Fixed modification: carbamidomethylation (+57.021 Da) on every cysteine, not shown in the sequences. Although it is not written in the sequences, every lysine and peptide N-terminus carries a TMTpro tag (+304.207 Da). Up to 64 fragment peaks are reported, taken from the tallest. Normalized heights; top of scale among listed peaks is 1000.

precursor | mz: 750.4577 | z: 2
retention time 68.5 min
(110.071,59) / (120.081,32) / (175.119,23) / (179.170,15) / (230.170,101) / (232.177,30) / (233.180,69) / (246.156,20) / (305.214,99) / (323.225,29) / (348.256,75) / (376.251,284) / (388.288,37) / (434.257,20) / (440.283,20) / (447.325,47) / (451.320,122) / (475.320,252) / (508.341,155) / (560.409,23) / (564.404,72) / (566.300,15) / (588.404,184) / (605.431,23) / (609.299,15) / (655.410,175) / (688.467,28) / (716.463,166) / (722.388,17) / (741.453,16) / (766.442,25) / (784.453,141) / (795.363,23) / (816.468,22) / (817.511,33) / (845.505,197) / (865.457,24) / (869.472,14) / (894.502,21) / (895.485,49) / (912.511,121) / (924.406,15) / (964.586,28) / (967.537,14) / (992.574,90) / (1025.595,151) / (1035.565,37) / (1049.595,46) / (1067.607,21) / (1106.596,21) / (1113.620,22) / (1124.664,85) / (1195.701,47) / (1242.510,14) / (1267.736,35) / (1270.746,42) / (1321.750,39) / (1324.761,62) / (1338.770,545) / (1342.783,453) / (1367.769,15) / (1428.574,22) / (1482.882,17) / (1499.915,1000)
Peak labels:
- 451.320: y1 +K
- 508.341: y2 +G
- 655.410: y3 +F
- 784.453: y4 +E
- 912.511: y5 +Q
- 1025.595: y6 +L
- 1124.664: y7 +V
- 376.251: b1 +A
- 475.320: b2 +V
- 588.404: b3 +L
- 716.463: b4 +Q
- 845.505: b5 +E
- 992.574: b6 +F
- 1049.595: b7 +G
- 766.442: y4-18
- 894.502: y5-18
- 895.485: y5-17
- 348.256: a1
- 447.325: a2
- 560.409: a3
- 688.467: a4
- 817.511: a5
- 741.453: precursor-18^2
- 1499.915: precursor
- 120.081: imm. F
- 305.214: whole tag
Possible identities:
* AVLQEFGK [near certain, 99%]
Modifications: only the fixed ones; Monoisotopic mass: 1498.9005 Da; Precursor mass error: +0.3 ppm; Share of listed intensity explained: 63%; Bonds covered: 7 of 7; Protein match: Dehydrogenase/reductase 7 (Dhrs7, D4A0T8); Protein positions: 124-131; Order taken from the database: none

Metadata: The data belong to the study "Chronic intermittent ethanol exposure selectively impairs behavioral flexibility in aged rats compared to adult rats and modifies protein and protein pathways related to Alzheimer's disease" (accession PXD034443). The specimen is from Rattus norvegicus. The sample: material: hippocampus; time: aged (70 weeks old at start); tmt mix: ethanol gavage and water gavage rats; fraction: 10. The proteins underwent trypsin digestion. MS/MS acquired on Q Exactive HF.